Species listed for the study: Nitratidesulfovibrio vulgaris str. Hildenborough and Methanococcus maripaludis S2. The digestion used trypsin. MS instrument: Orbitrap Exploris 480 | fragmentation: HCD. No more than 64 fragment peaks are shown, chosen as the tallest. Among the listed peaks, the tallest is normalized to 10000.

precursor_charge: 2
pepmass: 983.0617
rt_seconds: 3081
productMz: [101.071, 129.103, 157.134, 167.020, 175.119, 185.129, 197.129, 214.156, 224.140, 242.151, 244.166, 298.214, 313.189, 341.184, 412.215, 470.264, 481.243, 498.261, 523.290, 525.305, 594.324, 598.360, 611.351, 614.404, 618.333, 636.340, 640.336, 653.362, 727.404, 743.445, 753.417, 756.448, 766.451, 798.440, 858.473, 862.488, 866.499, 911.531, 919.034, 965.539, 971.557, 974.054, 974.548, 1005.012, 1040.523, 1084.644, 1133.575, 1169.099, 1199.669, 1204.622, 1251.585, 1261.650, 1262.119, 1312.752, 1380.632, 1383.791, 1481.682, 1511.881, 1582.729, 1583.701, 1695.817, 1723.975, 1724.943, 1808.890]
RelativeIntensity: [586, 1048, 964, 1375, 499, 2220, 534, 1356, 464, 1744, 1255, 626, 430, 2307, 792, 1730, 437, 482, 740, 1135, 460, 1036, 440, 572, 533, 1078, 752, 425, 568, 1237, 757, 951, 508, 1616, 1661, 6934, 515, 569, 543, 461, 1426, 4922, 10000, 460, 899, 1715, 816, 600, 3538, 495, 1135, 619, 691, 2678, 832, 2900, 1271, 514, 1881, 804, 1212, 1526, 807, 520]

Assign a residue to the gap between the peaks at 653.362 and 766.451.
Observed difference: 113.089. Matching residue: leucine or isoleucine (L/I). Residue mass: 113.084.

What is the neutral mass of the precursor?
Taking the proton mass 1.00728 off the m/z and then multiplying by 2 gives 1964.109 Da.

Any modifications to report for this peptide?
No, none to report.

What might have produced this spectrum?
QLPDKAIDLIDEAAALIR
Confidence in the match: 99%

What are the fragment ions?
y1 at 175.119, y6 at 614.404, y7 at 743.445, y8 at 858.473, y9 at 971.557, y10 at 1084.644, y11 at 1199.669, y12 at 1312.752, y13 at 1383.791, y14 at 1511.881, y14^2 at 756.448, y16 at 1723.975, y16^2 at 862.488, y17^2 at 919.034, b2 at 242.151, b6 at 653.362, b7 at 766.451, b2-H2O at 224.140, b6-NH3 at 636.340, a1 at 101.071, a2 at 214.156, prec-H2O^2 at 974.054, prec-NH3^2 at 974.548, internal AI-CO at 157.134, internal AI at 185.129, internal ALI at 298.214, internal PDK at 341.184, internal PDKAI at 525.305, internal PDKAID at 640.336